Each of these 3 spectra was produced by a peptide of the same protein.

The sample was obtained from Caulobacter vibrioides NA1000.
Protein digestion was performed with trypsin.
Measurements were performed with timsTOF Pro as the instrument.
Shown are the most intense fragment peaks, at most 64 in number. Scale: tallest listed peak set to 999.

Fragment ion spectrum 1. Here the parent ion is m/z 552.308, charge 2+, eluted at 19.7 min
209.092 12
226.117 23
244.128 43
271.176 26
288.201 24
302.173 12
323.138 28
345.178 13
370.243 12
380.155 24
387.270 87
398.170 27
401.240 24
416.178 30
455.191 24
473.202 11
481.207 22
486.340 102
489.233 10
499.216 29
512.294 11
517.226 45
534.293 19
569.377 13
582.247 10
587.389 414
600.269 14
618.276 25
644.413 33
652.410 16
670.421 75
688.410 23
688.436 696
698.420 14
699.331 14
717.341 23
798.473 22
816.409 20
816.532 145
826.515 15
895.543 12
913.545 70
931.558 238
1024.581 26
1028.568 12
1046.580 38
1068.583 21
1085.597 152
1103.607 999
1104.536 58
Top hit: GDDKTTVVLR
How sure: 0.95
Fragment annotation: 1103.61 precursor | 688.44 y6 | 587.39 y5 | 931.56 y8 | 816.53 y7 | 486.34 y4 | 387.27 y3 | 670.42 y6-H2O | 913.55 y8-H2O | 517.23 b5 | 244.13 internal DK | 1046.58 y9 | 416.18 b4 | 499.22 b5-H2O | 398.17 b4-H2O | 271.18 y2-NH3 | 618.28 b6 | 288.20 y2 | 401.24 internal TTVV | 717.34 b7 | 816.41 b8 | 600.27 b6-H2O | 699.33 b7-H2O | 345.18 internal DKT | 569.38 y5-H2O | 302.17 internal TTV | 1028.57 y9-H2O | 370.24 y3-NH3 | 489.23 a5

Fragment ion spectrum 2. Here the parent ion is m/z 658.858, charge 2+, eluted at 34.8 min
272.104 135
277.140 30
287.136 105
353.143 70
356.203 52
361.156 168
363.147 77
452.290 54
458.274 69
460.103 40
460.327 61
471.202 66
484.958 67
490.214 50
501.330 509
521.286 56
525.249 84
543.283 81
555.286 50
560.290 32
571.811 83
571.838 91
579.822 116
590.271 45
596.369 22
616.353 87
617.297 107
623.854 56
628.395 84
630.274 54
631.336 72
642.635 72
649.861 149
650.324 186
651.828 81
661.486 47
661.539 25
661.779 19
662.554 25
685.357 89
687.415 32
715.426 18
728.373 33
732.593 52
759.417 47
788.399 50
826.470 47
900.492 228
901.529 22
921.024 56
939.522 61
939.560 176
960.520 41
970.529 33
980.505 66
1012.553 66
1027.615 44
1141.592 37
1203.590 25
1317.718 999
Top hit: ASMAQVLDAVRR
How sure: 0.98
Fragment annotation: 501.33 y4 | 361.16 b4 | 649.86 precursor-H2O 2+ | 272.10 b3-H2O | 579.82 y10 2+ | 616.35 y5 | 571.81 b11 2+ | 471.20 b5-H2O | 939.52 y8-NH3 | 1027.62 y9 | 1141.59 y10-NH3

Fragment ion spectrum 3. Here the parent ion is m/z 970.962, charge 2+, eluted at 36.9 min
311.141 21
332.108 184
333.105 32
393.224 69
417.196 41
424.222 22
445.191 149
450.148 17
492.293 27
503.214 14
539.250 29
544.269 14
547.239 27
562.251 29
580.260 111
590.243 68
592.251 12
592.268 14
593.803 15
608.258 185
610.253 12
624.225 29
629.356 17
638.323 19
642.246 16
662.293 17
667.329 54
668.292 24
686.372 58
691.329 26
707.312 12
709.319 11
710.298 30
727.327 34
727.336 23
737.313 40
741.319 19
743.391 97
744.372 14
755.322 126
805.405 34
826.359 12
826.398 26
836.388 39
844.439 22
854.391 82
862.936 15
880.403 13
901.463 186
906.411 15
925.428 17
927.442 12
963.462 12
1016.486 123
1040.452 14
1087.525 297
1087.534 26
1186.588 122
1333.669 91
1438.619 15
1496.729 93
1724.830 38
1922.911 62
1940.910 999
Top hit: SEDLYFVADGTGGHVFAR
How sure: 0.99
Fragment annotation: 1940.91 precursor | 1087.53 y11 | 901.46 y9 | 608.26 b5 | 332.11 b3 | 445.19 b4 | 755.32 b6 | 1016.49 y10 | 1186.59 y12 | 580.26 a5 | 743.39 y7 | 1496.73 y14 | 1333.67 y13 | 854.39 b7 | 393.22 y3 | 590.24 b5-H2O | 686.37 y6 | 667.33 y13 2+ | 417.20 a4 | 737.31 b6-H2O | 836.39 b7-H2O | 1724.83 y16 | 805.41 y15 2+ | 727.33 a6 | 539.25 internal DLYF | 492.29 y4 | 826.40 a7 | 844.44 y8 | 424.22 internal LYF | 311.14 internal YF | 629.36 y5 | 925.43 b8 | 593.80 y12 2+ | 1040.45 b9 | 544.27 y11 2+ | 927.44 y17 2+

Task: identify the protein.
Endolytic murein transglycosylase (mltG, A0A0H3C7B6).

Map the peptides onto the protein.
GDDKTTVVLR (63-72), ASMAQVLDAVRR (120-131), SEDLYFVADGTGGHVFAR (314-331).

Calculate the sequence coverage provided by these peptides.
Coverage: 40 of 366 residues, 11%.